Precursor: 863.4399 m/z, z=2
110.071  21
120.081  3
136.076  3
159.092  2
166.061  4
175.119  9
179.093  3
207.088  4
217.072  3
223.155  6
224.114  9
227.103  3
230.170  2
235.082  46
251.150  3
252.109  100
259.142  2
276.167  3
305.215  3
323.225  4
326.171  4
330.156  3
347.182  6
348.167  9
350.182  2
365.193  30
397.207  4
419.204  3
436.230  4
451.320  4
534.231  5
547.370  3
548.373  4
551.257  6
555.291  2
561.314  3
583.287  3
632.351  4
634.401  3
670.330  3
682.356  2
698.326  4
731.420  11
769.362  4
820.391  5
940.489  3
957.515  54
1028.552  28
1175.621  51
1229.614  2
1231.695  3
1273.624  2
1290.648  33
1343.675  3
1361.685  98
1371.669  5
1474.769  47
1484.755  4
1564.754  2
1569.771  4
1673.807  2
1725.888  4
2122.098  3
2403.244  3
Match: NHIADFAPEVAWVTR
Match probability: 0.99
Modified residues: none
Calculated monoisotopic mass: 1724.8635 Da
Backbone bonds with an ion: 11 of 14
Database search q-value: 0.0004
Peak annotations:
ion	m/z
y1	175.119
y2	276.167
y4	561.314
y5	632.351
y6	731.420
y8	957.515
y9	1028.552
y10	1175.621
y11	1290.648
y12	1361.685
y13	1474.769
b2	252.109
b3	365.193
b4	436.230
b5	551.257
b6	698.326
b7	769.362
b11++	583.287
y2-NH3	259.142
y8-NH3	940.489
y11-NH3	1273.624
y12-H2O	1343.675
b2-NH3	235.082
b3-H2O	347.182
b3-NH3	348.167
b4-NH3	419.204
b5-NH3	534.231
a2	224.114
a6	670.330
int HI-CO	223.155
int PE	227.103
int HI	251.150
int PEV	326.171
int APEV	397.207
int PEVAWV	682.356
H immonium	110.071
F immonium	120.081
W immonium	159.092

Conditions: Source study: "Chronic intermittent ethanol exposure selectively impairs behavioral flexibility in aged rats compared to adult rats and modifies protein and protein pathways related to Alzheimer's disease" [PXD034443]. Material from Rattus norvegicus was analysed. The sample: material: hippocampus; time: young adult (8 weeks old at start); tmt mix: ethanol gavage and water gavage rats; fraction: 17. Protein digestion was performed with trypsin. Data were collected on Q Exactive HF.